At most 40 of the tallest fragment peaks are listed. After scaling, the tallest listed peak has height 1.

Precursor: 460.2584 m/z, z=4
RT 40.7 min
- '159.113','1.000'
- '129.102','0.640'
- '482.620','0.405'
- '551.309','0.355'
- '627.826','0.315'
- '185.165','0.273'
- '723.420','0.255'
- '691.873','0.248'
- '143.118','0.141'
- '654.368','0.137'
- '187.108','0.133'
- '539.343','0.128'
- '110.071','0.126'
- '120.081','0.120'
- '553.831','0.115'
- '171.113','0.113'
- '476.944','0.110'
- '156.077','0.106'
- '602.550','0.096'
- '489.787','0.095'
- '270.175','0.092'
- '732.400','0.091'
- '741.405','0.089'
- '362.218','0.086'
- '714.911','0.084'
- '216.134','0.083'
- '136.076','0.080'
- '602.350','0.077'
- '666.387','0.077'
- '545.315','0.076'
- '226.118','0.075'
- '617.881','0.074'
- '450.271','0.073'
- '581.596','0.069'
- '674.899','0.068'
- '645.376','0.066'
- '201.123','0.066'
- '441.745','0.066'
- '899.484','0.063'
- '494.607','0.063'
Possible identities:
#1 SVGLVKGSIDEVDKRVH (0.99)
Mods: none
Elemental formula: C79H136N24O26
Calculated monoisotopic mass: 1837.0058 Da
Cleavages seen: 8 of 16
Protein match: 26S proteasome non-ATPase regulatory subunit 13 (PSMD13, Q9UNM6)
Species: Homo sapiens
Residues whose order the peaks leave open: S1-V2, G3-L4, G7-D10, E11-V12, K14-V16
Peak annotations:
- H immonium, 110.07
- internal GL-CO, 143.12
- y1, 156.08
- a2, 159.11
- internal GL, 171.11
- b2, 187.11
- internal SI, 201.12
- a3, 216.13
- b3-H2O, 226.12
- y4^2, 270.18
- y7^2, 441.75
- y13^3, 494.61
- y4, 539.34
- y15^3, 551.31
- y11^2, 627.83
- y5, 654.37
- y12^2, 691.87
- y13-H2O^2, 732.40
- y13^2, 741.41

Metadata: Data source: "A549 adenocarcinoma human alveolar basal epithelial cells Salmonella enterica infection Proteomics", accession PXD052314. Species listed for the study: Escherichia coli and Homo sapiens. Recorded for this sample: strain: A549; material: cells. The peptides under study were measured in the absence of a protease digestion step. Spectra were recorded on Orbitrap Exploris 480 using HCD fragmentation.